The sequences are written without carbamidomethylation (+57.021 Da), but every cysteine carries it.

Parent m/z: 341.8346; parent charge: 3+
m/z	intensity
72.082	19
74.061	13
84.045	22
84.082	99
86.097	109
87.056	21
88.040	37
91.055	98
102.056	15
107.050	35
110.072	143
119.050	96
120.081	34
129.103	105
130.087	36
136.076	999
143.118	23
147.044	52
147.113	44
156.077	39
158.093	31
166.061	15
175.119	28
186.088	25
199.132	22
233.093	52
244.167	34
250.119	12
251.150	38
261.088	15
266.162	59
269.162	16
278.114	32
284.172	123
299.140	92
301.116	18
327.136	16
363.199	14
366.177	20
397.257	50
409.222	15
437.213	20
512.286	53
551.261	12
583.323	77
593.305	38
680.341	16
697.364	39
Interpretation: YYNADIHK - 99%
Modifications: none
Calculated mass: 1022.4821 Da
Intensity explained: 78%
Bond coverage: 6 of 7
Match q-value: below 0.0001
Fragment annotation: 136.076 immonium Y, 110.072 immonium H, 284.172 y2, 86.097 immonium L/I, 129.103 y1-18, 84.082 immonium K-17, 299.140 a2, 583.323 y5, 266.162 y2-18, 512.286 y4, 397.257 y3, 147.113 y1, 697.364 y6, 251.150 int IH, 88.040 immonium D, 130.087 y1-17, 278.114 int YN, 158.093 int NA-28, 186.088 int NA, 199.132 y3(2+), 87.056 immonium N, 366.177 int DIH, 437.213 int ADIH, 301.116 int NAD, 680.341 y6-17, 327.136 b2, 74.061 y1(2+), 250.119 int YN-28

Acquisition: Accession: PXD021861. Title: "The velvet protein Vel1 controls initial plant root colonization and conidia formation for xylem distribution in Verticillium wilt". Taxon: Verticillium dahliae JR2. Conditions of this sample: strain: JR2; material: mycelium; medium: potato dextrose medium; time: 72 h growth; extract: GFP-Trap affinity pull-down. Digestion of the proteins employed trypsin. Instrument = Q Exactive HF. These are deconvoluted peaks, so an ion of higher charge, the precursor included, can appear at its 1+ m/z.